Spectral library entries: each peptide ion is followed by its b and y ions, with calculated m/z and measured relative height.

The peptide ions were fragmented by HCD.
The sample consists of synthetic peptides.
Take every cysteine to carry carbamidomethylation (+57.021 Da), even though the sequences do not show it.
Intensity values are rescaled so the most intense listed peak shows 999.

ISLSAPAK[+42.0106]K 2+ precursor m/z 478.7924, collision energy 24
147.113:90(y1) 201.123:440(b2) 314.207:40(b3) 317.218:60(y2) 378.734:250(y7 2+) 388.255:20(y3)
401.239:100(b4) 472.277:90(b5) 485.308:999(y4) 556.345:430(y5) 643.377:809(y6) 756.461:529(y7)
810.472:20(b8) 843.493:480(y8)

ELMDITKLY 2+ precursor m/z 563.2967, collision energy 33
182.081:940(y1) 243.134:999(b2) 295.165:317(y2) 374.174:35(b3) 423.260:729(y3) 442.233:71(y7 2+)
489.201:188(b4) 524.308:976(y4) 602.285:82(b5) 637.392:482(y5) 752.419:987(y6) 831.428:35(b7)
883.459:564(y7) 944.512:129(b8) 996.543:24(y8)

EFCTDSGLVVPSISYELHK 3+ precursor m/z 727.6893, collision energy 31
147.113:40(y1) 277.118:30(b2) 284.172:70(y2) 397.256:60(y3) 437.149:50(b3) 526.298:40(y4)
537.285:440(y9 2+) 586.819:70(y10 2+) 653.224:20(b5) 689.362:80(y5) 776.394:200(y6) 797.277:80(b7)
889.478:120(y7) 910.361:150(b8) 976.510:150(y8) 1009.430:70(b9) 1026.509:30(y18 2+) 1073.563:999(y9)
1172.631:150(y10) 1271.699:30(y11)

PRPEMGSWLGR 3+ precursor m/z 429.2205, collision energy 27
173.116:40(y3 2+) 175.119:90(y1) 232.140:519(y2) 240.632:100(b4 2+) 254.161:230(b2) 266.156:120(y4 2+)
306.152:80(b5 2+) 309.672:40(y5 2+) 334.663:150(b6 2+) 345.224:999(y3) 378.179:100(b7 2+) 471.219:30(b8 2+)
480.257:579(b4) 516.750:40(y9 2+) 531.304:589(y4) 594.801:40(y10 2+) 611.297:150(b5) 618.336:410(y5)
668.318:400(b6) 675.357:440(y6) 755.350:360(b7) 806.398:50(y7) 941.430:110(b8)

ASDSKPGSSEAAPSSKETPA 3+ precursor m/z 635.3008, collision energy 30
159.076:160(b2) 187.108:709(y2) 274.103:50(b3) 288.155:50(y3) 361.135:90(b4) 408.709:999(y8 2+)
444.227:60(y9 2+) 473.709:340(b10 2+) 489.230:90(b5) 509.228:190(b11 2+) 545.293:30(y5) 586.283:40(b6)
631.299:160(y13 2+) 632.325:90(y6) 708.336:30(y15 2+) 719.357:130(y7) 730.337:20(b8) 744.352:40(b16 2+)
772.384:30(y16 2+) 808.874:40(b17 2+) 816.410:979(y8) 859.397:240(b18 2+) 873.413:60(y18 2+) 887.447:80(y9)
916.929:30(y19 2+) 946.411:200(b10) 958.484:40(y10) 1017.448:220(b11) 1088.485:270(b12)

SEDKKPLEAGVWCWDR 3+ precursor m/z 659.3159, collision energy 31
175.119:250(y1) 217.082:210(b2) 290.146:50(y2) 318.632:30(y4 2+) 332.109:50(b3) 343.179:20(b6 2+)
399.721:10(b7 2+) 411.671:120(y5 2+) 460.204:20(b4) 461.205:40(y6 2+) 464.243:20(b8 2+) 476.225:200(y3)
499.761:50(b9 2+) 525.235:10(y8 2+) 528.272:80(b10 2+) 577.806:50(b11 2+) 588.299:90(b5) 636.256:629(y4)
694.824:30(y11 2+) 758.872:50(y12 2+) 798.436:40(b7) 822.335:999(y5) 822.919:20(y13 2+) 880.433:120(y14 2+)
901.414:10(b15 2+) 921.404:120(y6) 927.478:40(b8) 978.425:300(y7) 998.515:30(b9) 1049.462:200(y8)
1055.537:100(b10) 1154.605:70(b11) 1178.505:70(y9) 1340.684:20(b12) 1388.642:80(y11)

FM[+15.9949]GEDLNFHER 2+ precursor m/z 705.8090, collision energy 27
175.119:100(y1) 295.111:280(b2) 304.162:140(y2) 352.133:60(b3) 408.212:10(y6 2+) 441.220:210(y3)
481.175:70(b4) 558.757:160(y9 2+) 588.289:160(y4) 596.202:70(b5) 632.275:290(y10 2+) 702.332:250(y5)
709.286:20(b6) 815.416:210(y6) 823.329:20(b7) 930.443:260(y7) 970.398:20(b8) 1059.485:70(y8)
1107.456:40(b9) 1116.507:999(y9) 1236.499:30(b10) 1263.542:20(y10)

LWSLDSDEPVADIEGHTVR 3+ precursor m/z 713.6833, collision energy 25
175.119:10(y1) 300.171:300(b2) 375.235:10(y3) 387.203:70(b3) 406.225:10(y7 2+) 569.315:20(y5)
597.317:130(y11 2+) 615.314:50(b5) 661.839:60(y12 2+) 698.358:50(y6) 702.346:20(b6) 719.352:50(y13 2+)
762.868:140(y14 2+) 820.382:310(y15 2+) 876.924:160(y16 2+) 920.440:999(y17 2+) 926.469:50(y8) 997.506:70(y9)
1013.479:40(y18 2+) 1193.627:100(y11)

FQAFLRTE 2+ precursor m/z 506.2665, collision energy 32
249.108:20(y2) 276.134:250(b2) 347.171:70(b3) 405.209:50(y3) 518.293:120(y4) 665.362:240(y5)
736.399:999(y6) 864.457:80(y7)

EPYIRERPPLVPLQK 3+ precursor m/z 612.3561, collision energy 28
147.113:490(y1) 227.103:30(b2) 275.171:70(y2) 446.287:50(y8 2+) 472.751:50(b7 2+) 485.308:70(y4)
524.337:30(y9 2+) 588.859:20(y10 2+) 626.346:20(b10 2+) 675.880:539(b11 2+) 724.406:20(b12 2+) 780.948:999(b13 2+)
844.978:649(b14 2+) 891.566:40(y8)

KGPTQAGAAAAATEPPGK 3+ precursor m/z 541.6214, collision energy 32
147.113:30(y1) 292.164:20(b6 2+) 301.187:110(y3) 314.669:20(y6 2+) 320.674:60(b7 2+) 350.187:20(y7 2+)
356.193:110(b8 2+) 384.224:40(b4) 391.711:220(b9 2+) 398.240:999(y4) 427.230:230(b10 2+) 462.749:80(b11 2+)
527.282:120(y5) 583.320:40(b6) 628.330:290(y6) 640.341:120(b7) 699.367:420(y7) 711.378:390(b8)
770.404:290(y8) 782.416:579(b9) 841.441:80(y9) 853.453:410(b10) 912.479:10(y10) 924.490:110(b11)
995.527:30(b12)

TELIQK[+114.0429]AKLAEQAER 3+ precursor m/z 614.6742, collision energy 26
175.119:20(y1) 231.098:370(b2) 344.182:220(b3) 375.199:20(y3) 457.266:30(b4) 472.762:40(y8 2+)
503.257:60(y4) 508.280:40(y9 2+) 513.801:20(b8 2+) 605.861:30(b10 2+) 629.349:150(y10 2+) 632.300:80(y5)
693.378:410(y11 2+) 703.337:100(y6) 734.412:20(b12 2+) 749.920:549(y12 2+) 806.462:999(y13 2+) 816.421:110(y7)
870.984:90(y14 2+) 898.499:30(b7) 944.516:20(y8) 1015.553:30(y9)